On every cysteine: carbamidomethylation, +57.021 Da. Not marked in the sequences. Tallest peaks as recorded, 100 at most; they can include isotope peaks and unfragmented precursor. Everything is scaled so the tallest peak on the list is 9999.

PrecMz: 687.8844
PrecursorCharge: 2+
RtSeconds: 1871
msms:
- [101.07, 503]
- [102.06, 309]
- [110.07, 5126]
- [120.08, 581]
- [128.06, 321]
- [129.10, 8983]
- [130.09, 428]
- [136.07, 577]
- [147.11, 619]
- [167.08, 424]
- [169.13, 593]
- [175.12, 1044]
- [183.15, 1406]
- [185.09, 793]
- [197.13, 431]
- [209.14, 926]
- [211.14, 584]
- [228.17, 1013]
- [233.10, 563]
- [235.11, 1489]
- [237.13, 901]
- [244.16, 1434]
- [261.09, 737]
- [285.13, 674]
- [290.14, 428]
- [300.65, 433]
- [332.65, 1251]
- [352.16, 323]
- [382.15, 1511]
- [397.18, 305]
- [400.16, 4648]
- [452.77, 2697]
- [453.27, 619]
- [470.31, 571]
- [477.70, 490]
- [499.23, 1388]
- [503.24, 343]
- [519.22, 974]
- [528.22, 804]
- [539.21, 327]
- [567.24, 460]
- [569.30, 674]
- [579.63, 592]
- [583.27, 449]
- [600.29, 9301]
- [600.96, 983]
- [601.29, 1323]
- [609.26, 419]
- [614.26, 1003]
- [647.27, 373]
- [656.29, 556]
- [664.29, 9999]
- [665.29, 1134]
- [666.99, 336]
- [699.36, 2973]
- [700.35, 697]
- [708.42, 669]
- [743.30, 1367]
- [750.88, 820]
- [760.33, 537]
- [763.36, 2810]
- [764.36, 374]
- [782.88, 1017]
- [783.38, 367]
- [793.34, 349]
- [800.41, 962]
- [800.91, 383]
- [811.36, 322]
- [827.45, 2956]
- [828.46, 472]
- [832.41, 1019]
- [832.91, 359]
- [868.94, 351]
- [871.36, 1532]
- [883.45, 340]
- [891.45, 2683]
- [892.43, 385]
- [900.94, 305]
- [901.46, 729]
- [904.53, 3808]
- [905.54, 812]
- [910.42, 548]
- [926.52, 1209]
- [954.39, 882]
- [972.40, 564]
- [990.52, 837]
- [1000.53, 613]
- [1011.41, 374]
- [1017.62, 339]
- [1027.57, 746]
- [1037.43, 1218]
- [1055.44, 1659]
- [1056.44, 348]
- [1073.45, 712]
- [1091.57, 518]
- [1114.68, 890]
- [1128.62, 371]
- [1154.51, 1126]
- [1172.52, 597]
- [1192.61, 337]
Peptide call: EMPLPVTHPVVR
Match probability: 65%
Measured neutral mass: 1373.754 Da
Fragment assignments: a1 = 102.06; H immonium = 110.07; y1 = 175.12; a2 = 233.10; b2 = 261.09; y8++ = 452.77; y8++ isotope = 453.27; y4 = 470.31; y6 = 708.42; y8 = 904.53; y8 isotope = 905.54; y9 = 1017.62; y10 = 1114.68

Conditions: Species in the dataset: Homo sapiens and Mycobacterium tuberculosis H37Rv. Experimental condition: material: exhaled breath condensate; extract: total protein, trypsin digest. Digestion of the proteins employed trypsin. Spectrometer: Q Exactive HF-X.